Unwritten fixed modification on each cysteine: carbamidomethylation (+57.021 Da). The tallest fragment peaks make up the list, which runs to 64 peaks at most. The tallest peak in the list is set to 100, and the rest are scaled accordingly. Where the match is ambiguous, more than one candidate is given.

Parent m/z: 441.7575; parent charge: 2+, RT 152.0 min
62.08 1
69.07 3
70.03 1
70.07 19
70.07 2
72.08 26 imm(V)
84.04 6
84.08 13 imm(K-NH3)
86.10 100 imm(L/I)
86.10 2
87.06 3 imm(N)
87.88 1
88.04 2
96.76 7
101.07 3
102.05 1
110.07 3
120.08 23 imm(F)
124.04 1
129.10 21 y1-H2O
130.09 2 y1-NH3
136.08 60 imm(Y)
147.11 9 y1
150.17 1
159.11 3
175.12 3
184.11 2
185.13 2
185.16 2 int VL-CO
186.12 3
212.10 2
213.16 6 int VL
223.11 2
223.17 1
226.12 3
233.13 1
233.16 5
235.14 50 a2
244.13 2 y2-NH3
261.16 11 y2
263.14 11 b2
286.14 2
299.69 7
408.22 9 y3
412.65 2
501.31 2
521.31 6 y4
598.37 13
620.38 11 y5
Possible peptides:
1. YVVLFNK - 99%
Modified residues: none
Explained intensity: 77%
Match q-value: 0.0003
From protein: Uncharacterized protein (TRIADDRAFT_56157, B3RXC1)
Protein positions: 121-127
Stretches of unproven order: Y1-V2

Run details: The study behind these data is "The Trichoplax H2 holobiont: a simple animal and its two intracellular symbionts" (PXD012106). The sample was taken from Trichoplax sp. H2. The protease used was trypsin. The instrument was Q Exactive, and the fragmentation method was HCD.